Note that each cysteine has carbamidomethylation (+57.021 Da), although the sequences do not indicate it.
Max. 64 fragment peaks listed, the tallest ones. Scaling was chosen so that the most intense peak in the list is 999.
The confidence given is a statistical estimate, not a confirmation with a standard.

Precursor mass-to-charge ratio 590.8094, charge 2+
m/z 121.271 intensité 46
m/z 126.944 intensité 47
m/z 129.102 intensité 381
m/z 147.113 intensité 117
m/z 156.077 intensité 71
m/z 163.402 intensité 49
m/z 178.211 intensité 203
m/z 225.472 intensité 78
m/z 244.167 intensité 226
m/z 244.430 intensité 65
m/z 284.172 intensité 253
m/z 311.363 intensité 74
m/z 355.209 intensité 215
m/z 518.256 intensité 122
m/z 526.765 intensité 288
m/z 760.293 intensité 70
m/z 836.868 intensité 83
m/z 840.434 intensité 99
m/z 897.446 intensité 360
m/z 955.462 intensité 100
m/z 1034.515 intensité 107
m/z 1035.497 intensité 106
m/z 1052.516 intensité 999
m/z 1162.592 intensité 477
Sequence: KPDGEWIAHK
Confidence: near certain
Modifications: none
Molecular formula: C54H81N15O15
Theoretical neutral mass: 1179.6037 Da
Precursor mass error: +0.5 ppm
Cleavages seen: 6 of 9
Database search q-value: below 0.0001
From protein: Methanethiol oxidase (LOC113496966, A0A7E5VV14)
Protein positions: 278-287
Residues the ladder does not order: G4-I7
Interpreted peaks:
mz,ion
147.11,y1
284.17,y2
355.21,y3
840.43,y7
955.46,y8
1052.52,y9
526.77,y9^2+
897.45,b8
1034.52,b9
129.10,y1-H2O
1035.50,y9-NH3

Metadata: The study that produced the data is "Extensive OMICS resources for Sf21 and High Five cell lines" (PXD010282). Species listed for the study: Spodoptera frugiperda and Trichoplusia ni. Experimental condition: strain: High Five; material: cells; extract: tryptic peptides, high pH reversed-phase prefractionated; method: MaxQuant Andromeda peak list, HCD FTMS. Digestion protease: trypsin. Note that fragments of known charge are reported as if singly charged.